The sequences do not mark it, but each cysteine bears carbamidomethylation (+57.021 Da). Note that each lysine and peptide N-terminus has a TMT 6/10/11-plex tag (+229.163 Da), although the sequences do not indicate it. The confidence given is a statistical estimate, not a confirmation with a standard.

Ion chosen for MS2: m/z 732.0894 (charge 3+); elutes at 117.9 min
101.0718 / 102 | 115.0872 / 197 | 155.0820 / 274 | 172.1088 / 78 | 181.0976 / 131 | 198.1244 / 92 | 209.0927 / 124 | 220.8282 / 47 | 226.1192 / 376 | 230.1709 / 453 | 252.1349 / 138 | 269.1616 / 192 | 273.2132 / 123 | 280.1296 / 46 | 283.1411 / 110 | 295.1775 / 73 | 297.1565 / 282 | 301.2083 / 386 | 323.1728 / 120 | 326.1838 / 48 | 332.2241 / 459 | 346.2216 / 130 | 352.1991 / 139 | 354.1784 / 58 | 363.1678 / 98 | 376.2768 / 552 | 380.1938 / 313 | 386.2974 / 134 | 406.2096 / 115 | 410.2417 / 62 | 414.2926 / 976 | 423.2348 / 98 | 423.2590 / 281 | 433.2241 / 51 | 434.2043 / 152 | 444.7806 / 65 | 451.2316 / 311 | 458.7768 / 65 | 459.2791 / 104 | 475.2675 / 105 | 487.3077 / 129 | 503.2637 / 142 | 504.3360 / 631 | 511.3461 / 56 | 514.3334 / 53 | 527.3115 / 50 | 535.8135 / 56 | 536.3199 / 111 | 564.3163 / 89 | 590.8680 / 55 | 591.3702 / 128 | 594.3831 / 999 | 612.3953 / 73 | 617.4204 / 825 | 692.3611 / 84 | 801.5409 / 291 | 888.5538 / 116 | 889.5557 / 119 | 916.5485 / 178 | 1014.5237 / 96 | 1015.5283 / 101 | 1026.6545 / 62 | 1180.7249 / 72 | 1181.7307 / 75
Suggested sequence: ALPT[Phospho]PPGAPGPQAILQK
Probability: 99%
Modifications: phosphorylation on T4
Formula: C92[13C]8H167N22[15N]2O28P
Calculated mass: 2193.2328 Da
Precursor mass error: +6.2 ppm
Protein's organism: Mus musculus
Stretches of unproven order: P5-A8, P9-G10, P11-Q12, A13-I14
Annotated peaks:
- imm(Q), 101.0718
- internal PG, 155.0820
- internal PQ-CO, 198.1244
- internal PQ, 226.1192
- intact tag, 230.1709
- internal PPG, 252.1349
- a1+, 273.2132
- internal GPQ, 283.1411
- internal PQA, 297.1565
- b1+, 301.2083
- internal PPGA, 323.1728
- internal GPQA, 354.1784
- y1+, 376.2768
- internal PGPQ, 380.1938
- a2+, 386.2974
- internal PQAI, 410.2417
- b2+, 414.2926
- internal PGPQA, 451.2316
- y2-NH3+, 487.3077
- y2+, 504.3360
- b3+, 511.3461
- internal PGPQAI, 564.3163
- y9++, 590.8680
- b4-H3PO4+, 594.3831
- y3+, 617.4204
- b4+, 692.3611
- y5+, 801.5409
- b8-H3PO4+, 916.5485
- b8+, 1014.5237
- b8+ isotope, 1015.5283
- y7+, 1026.6545
- y9+, 1180.7249
- y9+ isotope, 1181.7307

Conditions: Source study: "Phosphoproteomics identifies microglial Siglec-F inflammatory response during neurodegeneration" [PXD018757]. The biological source of the sample is Mus musculus. Recorded for this sample: method: TMT labelled, phosphopeptide enrichment, LC-MS/MS. The protease used was trypsin. The peptide ions were fragmented by HCD.